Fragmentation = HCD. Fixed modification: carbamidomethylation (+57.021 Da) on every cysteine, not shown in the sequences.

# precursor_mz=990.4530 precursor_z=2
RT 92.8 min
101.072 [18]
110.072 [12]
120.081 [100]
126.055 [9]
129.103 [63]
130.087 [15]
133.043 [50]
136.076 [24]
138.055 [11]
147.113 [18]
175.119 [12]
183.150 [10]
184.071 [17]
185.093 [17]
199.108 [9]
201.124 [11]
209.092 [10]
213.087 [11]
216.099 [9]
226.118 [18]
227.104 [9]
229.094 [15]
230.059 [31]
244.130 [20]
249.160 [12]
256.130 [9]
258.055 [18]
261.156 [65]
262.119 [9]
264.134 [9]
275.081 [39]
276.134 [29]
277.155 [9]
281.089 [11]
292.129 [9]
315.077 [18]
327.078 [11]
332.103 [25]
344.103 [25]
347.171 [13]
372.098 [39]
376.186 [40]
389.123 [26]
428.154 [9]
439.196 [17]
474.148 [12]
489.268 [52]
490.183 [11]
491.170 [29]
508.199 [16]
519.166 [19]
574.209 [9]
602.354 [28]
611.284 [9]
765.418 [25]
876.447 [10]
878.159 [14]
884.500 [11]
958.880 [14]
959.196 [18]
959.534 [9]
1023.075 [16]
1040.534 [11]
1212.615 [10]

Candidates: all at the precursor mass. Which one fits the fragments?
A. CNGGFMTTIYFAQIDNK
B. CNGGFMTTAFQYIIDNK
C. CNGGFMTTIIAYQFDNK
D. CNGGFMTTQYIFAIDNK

B
The counts of b and y ions that match are 8 for A, 11 for B, 7 for C and 8 for D.

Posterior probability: 99%
Ion assignments:
imm Q	101.072
imm F	120.081
y1-H2O	129.103
y1-NH3	130.087
a1	133.043
imm Y	136.076
y1	147.113
NGG internal	229.094
y2-NH3	244.130
YI-CO internal	249.160
b2-NH3	258.055
y2	261.156
GGF internal	262.119
QY-CO internal	264.134
b2	275.081
FQ internal	276.134
YI internal	277.155
QY internal	292.129
b3-NH3	315.077
b3	332.103
AFQ internal	347.171
b4-NH3	372.098
y3	376.186
b4	389.123
FQY internal	439.196
y4	489.268
b5-NH3	519.166
y5	602.354
y6	765.418
y7-NH3	876.447
y8	1040.534
y10	1212.615